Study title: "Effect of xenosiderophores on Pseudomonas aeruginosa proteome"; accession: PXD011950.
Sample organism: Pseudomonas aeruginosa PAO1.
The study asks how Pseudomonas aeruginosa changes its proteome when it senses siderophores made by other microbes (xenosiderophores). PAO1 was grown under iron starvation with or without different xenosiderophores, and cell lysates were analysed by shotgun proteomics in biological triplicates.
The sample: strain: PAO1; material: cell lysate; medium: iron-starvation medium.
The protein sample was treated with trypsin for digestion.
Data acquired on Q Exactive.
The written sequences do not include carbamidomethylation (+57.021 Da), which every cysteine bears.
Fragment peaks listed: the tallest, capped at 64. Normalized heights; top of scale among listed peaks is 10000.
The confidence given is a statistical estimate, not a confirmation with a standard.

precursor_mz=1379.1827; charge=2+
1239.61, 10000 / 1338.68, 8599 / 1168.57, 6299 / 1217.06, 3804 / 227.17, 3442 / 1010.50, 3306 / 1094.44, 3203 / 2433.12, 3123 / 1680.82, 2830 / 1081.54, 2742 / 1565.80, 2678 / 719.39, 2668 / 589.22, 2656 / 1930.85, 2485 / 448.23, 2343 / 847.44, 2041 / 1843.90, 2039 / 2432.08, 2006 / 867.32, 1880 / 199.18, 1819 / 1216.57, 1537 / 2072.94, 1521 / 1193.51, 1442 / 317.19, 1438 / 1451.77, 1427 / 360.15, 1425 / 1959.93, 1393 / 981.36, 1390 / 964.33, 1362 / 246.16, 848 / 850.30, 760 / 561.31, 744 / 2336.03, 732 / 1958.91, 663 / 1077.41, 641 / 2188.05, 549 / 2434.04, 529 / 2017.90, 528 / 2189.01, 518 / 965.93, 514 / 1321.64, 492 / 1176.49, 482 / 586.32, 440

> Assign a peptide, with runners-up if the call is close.
LLVPFDNDYDNIVASAYQGTLMAAR
Certainty: 99%

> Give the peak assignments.
| m/z | ion |
|---|---|
| 246.16 | y2 |
| 317.19 | y3 |
| 448.23 | y4 |
| 561.31 | y5 |
| 719.39 | y7 |
| 847.44 | y8 |
| 1010.50 | y9 |
| 1081.54 | y10 |
| 1168.57 | y11 |
| 1239.61 | y12 |
| 1338.68 | y13 |
| 1451.77 | y14 |
| 1565.80 | y15 |
| 1680.82 | y16 |
| 1843.90 | y17 |
| 1958.91 | y18 |
| 2072.94 | y19 |
| 2432.08 | y22 |
| 1216.57 | y22++ |
| 227.17 | b2 |
| 1321.64 | y13-NH3 |
| 199.18 | a2 |
| 360.15 | internal-PFD |
| 589.22 | internal-PFDND |
| 1217.06 | y22++ M+1 |

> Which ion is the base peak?
mz=1239.61; ion=y12; description=the last 12 residues (ASAYQGTLMAAR), charge 1+

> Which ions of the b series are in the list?
b2.